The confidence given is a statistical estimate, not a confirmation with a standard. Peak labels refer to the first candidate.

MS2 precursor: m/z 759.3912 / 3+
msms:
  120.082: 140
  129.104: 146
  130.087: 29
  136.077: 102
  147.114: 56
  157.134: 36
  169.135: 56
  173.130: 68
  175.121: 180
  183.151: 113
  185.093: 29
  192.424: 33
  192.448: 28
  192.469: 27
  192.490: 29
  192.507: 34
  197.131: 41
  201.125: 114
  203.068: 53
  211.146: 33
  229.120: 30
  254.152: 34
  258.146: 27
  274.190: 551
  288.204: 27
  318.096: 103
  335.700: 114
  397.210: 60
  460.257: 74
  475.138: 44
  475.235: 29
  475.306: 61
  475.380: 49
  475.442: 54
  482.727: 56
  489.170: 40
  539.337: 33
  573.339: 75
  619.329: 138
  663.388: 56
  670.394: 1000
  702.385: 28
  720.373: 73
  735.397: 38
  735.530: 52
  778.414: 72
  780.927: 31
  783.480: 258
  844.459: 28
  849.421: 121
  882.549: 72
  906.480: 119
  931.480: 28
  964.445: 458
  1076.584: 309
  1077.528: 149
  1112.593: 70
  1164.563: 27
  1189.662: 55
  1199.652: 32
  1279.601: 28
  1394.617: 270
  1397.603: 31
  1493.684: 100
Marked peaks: 175.12 -> y(1), 274.19 -> y(2), 460.26 -> y(4), 573.34 -> y(5), 670.39 -> y(6), 335.70 -> y(6)^2, 783.48 -> y(7), 882.55 -> y(8), 1112.59 -> y(10), 619.33 -> b(5), 720.37 -> b(6), 849.42 -> b(7), 964.45 -> b(8), 482.73 -> b(8)^2, 1077.53 -> b(9), 1164.56 -> b(10), 1279.60 -> b(11), 1394.62 -> b(12), 1493.68 -> b(13), 173.13 -> internal IS-CO, 183.15 -> internal IP-CO, 201.13 -> internal IS, 203.07 -> internal SD, 211.15 -> internal IP, 229.12 -> internal DL, 318.10 -> internal SDD, 397.21 -> internal PLAD, 120.08 -> Imm-F
Likeliest peptide: RISFDTEDLSDDVIPLADVR
Probability correct: 0.99
Elemental formula: C98H158N26O36
Calculated monoisotopic mass: 2275.1332 Da
Precursor mass error: +8.1 ppm
Intensity explained: 70%
Bond coverage: 14 of 19
Organism: Homo sapiens
Precursor neutral mass: 2275.152 Da

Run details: The sample is from Homo sapiens. Experimental condition: strain: HEK293T; material: cells; genotype: stable expression of C-terminal SFB-tagged SLX4IP; treatment: untreated; extract: tandem affinity purification (streptavidin and S-protein beads). Protein cleavage by trypsin. Acquired on Q Exactive with HCD.